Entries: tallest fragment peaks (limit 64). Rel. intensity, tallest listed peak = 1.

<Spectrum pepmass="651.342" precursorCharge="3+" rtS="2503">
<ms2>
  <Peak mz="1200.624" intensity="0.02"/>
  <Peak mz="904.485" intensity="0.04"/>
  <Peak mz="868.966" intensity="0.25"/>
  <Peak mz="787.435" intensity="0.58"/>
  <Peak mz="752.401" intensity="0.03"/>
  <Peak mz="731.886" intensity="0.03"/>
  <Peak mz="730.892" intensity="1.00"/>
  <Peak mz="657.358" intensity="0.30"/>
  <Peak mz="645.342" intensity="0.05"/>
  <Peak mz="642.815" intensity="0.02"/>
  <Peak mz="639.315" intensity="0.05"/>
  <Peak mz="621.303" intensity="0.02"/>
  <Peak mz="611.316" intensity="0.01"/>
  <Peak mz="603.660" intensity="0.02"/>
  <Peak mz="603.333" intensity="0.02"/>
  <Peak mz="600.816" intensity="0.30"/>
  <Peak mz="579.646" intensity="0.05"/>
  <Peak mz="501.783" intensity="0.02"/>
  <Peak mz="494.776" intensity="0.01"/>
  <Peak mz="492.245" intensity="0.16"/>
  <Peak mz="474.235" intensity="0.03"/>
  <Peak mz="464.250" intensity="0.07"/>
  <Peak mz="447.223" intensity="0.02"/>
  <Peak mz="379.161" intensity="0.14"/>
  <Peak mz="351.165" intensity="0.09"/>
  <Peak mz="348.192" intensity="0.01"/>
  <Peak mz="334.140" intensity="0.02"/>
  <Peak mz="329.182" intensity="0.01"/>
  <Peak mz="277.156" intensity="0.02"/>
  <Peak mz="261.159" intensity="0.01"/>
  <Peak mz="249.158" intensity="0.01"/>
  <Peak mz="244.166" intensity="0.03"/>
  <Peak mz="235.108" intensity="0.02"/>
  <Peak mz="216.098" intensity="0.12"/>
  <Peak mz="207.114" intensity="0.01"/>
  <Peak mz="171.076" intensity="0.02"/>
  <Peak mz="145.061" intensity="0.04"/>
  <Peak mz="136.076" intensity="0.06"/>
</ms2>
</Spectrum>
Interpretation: SGAYLFLPDGEAKPYVPK
Probability: 90%
Other possibilities: none
Formula: C93H138N20O26
Intensity explained: 96%
Residues whose order the peaks leave open: S1-G2, P8-D9, G10-V16, P17-K18
Assignments: 244.17 (y2), 494.78 (y9++), 1200.62 (y11), 600.82 (y11++), 657.36 (y12++), 730.89 (y13++), 787.44 (y14++), 868.97 (y15++), 579.65 (y15+++), 904.49 (y16++), 145.06 (b2), 216.10 (b3), 379.16 (b4), 492.25 (b5), 639.32 (b6), 752.40 (b7), 474.24 (b5-H2O), 621.30 (b6-H2O), 351.17 (a4), 464.25 (a5), 611.32 (a6), 645.34 (precursor-H2O+++), 207.11 (internal-AY-CO), 235.11 (internal-AY), 249.16 (internal-YL-CO), 261.16 (internal-LF), 277.16 (internal-YL), 329.18 (internal-EAK), 348.19 (internal-AYL), 136.08 (immonium Y)

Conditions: Sample conditions: run type: standard. The spectra were recorded with HCD fragmentation. Sample: chemically synthesised peptides.